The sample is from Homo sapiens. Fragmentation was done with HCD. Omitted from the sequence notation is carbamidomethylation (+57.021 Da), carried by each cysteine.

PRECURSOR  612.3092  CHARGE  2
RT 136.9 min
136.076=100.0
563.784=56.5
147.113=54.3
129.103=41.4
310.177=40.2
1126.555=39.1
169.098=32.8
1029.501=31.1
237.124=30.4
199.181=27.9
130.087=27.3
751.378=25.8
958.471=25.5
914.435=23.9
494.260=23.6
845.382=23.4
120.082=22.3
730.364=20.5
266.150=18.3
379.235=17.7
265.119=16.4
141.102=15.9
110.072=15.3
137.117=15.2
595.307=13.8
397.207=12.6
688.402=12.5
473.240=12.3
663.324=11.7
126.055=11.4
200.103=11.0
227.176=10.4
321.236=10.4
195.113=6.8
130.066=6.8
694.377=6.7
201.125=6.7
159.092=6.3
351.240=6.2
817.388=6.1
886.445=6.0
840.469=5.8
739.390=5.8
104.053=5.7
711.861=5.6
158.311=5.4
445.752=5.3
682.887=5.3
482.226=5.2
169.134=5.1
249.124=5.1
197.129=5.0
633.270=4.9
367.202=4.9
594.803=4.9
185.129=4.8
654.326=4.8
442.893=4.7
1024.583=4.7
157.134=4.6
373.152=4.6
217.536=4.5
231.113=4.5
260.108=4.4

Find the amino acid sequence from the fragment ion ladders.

Charge 2+ and m/z 612.3092 put the neutral mass of the precursor at 1222.604 Da.

y series (read from the C-terminus; start 19.018, water plus a proton):
y1 147.113: +128.095 = K
y2 310.177: +163.064 = Y
y3 473.240: +163.063 = Y
y5 730.364: +257.124 = possibly A + W, or E + K (order not shown)
y6 845.382: +115.018 = D
y7 958.471: +113.089 = L/I
y8 1029.501: +71.030 = A
y9 1126.555: +97.054 = P
How far from the last y ion to MH+? 97.06 = P

b ladder as read from the N-terminus, with a proton (1.007) as the base:
b2 195.113: +194.106 = a gap consistent with P + P
b3 266.150: +71.037 = A
b4 379.235: +113.085 = L/I
b5 494.260: +115.025 = D
b7 751.378: +257.118 = possibly A + W, or E + K, or E + Q (order not shown)
b8 914.435: +163.057 = Y
Mass difference, last b ion to MH+ minus H2O: 291.17 = possibly K + Y (order not shown)

Result: PPALD<257.118>YYK, incomplete where a mass is shown. Leu and Ile weigh the same, so both are written L.

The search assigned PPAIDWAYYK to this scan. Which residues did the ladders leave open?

257.118 = WA (calculated 257.116)
Calculated mass 1222.602 Da; observed 1222.604 Da.

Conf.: very strong
Annotated peaks: 136.076 -> Imm-Y, 563.784 -> y9++, 147.113 -> y1, 129.103 -> y1-H2O, 310.177 -> y2, 1126.555 -> y9, 169.098 -> int PA, 1029.501 -> y8, 130.087 -> y1-NH3, 751.378 -> b7, 958.471 -> y7, 914.435 -> b8, 494.260 -> b5, 845.382 -> y6, 730.364 -> y5, 266.150 -> b3, 379.235 -> b4, 141.102 -> int PA-CO, 397.207 -> int PAID, 473.240 -> y3, 195.113 -> b2, 159.092 -> Imm-W, 351.240 -> a4, 886.445 -> a8, 185.129 -> int AI, 654.326 -> int PAIDWA, 157.134 -> int AI-CO, 373.152 -> int DWA